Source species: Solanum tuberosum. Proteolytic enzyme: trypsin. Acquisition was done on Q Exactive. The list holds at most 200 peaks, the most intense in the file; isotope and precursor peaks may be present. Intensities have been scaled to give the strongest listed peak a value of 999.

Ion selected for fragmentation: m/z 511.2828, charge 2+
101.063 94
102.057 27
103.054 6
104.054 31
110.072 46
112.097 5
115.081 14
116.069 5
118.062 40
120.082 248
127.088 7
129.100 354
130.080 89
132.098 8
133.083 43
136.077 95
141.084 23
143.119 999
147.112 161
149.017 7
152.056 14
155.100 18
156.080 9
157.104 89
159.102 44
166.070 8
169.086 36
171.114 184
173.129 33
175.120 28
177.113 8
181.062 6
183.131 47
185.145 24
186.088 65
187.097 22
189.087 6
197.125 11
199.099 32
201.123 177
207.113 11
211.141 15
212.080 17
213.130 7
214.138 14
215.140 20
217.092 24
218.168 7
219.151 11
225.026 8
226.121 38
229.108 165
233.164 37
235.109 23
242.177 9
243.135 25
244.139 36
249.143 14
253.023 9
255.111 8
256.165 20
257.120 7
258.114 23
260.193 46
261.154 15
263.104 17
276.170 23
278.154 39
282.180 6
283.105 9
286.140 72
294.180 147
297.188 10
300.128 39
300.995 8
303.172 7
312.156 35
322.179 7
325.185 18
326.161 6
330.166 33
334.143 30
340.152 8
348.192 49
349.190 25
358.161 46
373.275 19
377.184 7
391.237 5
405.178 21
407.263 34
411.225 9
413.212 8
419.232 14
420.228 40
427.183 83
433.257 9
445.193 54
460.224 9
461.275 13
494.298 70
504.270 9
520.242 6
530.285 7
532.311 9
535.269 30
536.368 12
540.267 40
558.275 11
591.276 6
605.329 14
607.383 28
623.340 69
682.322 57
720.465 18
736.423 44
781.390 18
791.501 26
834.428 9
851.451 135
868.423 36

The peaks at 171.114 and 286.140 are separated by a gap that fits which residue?
gap=115.026; residue=aspartate (D); residue mass=115.027

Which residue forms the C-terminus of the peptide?
Lysine (K).

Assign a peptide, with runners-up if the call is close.
GIDIESLFK - 99%

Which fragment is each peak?
147.112 is y1 | 294.180 is y2 | 407.263 is y3 | 494.298 is y4 | 623.340 is y5 | 736.423 is y6 | 851.451 is y7 | 171.114 is b2 | 286.140 is b3 | 276.170 is y2-H2O | 605.329 is y5-H2O | 303.172 is y5-H2O²⁺ | 834.428 is y7-NH3 | 143.119 is a2 | 173.129 is internal SL-CO | 201.123 is internal SL | 215.140 is internal IE-CO | 243.135 is internal IE | 312.156 is internal IES-H2O | 330.166 is internal IES | 340.152 is internal DIE-H2O | 348.192 is internal SLF | 358.161 is internal DIE | 445.193 is internal DIES | 120.082 is F immonium